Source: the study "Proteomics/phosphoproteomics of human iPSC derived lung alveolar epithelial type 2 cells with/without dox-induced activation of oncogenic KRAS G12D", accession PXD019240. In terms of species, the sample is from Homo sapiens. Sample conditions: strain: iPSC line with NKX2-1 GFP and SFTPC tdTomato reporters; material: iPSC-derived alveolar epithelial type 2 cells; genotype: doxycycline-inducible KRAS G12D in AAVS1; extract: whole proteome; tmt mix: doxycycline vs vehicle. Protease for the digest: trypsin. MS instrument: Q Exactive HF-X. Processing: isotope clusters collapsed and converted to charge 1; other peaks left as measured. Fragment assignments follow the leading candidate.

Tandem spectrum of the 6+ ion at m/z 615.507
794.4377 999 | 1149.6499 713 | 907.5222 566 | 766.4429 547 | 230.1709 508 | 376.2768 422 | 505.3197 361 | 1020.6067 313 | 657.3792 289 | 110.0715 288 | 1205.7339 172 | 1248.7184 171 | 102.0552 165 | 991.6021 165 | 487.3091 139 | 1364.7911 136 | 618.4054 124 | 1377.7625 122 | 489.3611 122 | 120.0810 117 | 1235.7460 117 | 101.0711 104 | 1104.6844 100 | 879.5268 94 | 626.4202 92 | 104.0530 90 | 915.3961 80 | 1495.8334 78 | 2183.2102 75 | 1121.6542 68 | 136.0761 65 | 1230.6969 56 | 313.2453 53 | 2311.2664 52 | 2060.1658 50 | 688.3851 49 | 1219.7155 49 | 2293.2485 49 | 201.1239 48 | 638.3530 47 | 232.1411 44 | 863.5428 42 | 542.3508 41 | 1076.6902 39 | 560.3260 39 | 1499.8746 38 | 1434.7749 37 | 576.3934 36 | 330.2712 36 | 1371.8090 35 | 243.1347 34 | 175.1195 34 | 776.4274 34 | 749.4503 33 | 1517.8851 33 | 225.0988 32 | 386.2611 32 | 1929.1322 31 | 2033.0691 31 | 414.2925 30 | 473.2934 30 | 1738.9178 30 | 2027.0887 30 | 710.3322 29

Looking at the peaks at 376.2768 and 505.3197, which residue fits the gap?
They sit 129.0429 apart, and that matches glutamate (E) (residue mass 129.0426).

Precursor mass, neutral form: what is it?
The value is 3686.998 Da, the product of (m/z − 1.00728) and 6.

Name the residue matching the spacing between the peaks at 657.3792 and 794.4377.
The gap equals 137.0585 and corresponds to histidine (H), which has a residue mass of 137.0589.

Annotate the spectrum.
101.0711: imm(Q); 102.0552: imm(E); 104.0530: imm(M); 110.0715: imm(H); 230.1709: whole tag; 243.1347: internal LE; 376.2768: y(1); 414.2925: b(2); 473.2934: internal K(tmt)D; 487.3091: y(2)-H2O; 505.3197: y(2); 542.3508: b(3); 560.3260: internal SK(tmt)D; 618.4054: y(3); 657.3792: b(4); 688.3851: internal QSK(tmt)D; 749.4503: y(4); 766.4429: a(5); 776.4274: b(5)-H2O; 794.4377: b(5); 879.5268: a(6); 907.5222: b(6); 1020.6067: b(7); 1121.6542: a(8); 1149.6499: b(8); 1230.6969: b(9)-H2O; 1235.7460: y(6); 1248.7184: b(9); 1364.7911: y(7); 1377.7625: b(10); 1495.8334: y(8); 1738.9178: y(10); 2183.2102: y(12); 2293.2485: y(13)-H2O; 2311.2664: y(13)

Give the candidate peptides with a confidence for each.
* (tmt)-AIQDHLLEVEQSK(tmt)DQMEK(tmt)EMLEK(tmt), probability 99%

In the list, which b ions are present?
b2, b3, b4, b5, b6, b7, b8, b9 and b10.

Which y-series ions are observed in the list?
y1, y2, y3, y4, y6, y7, y8, y10, y12 and y13.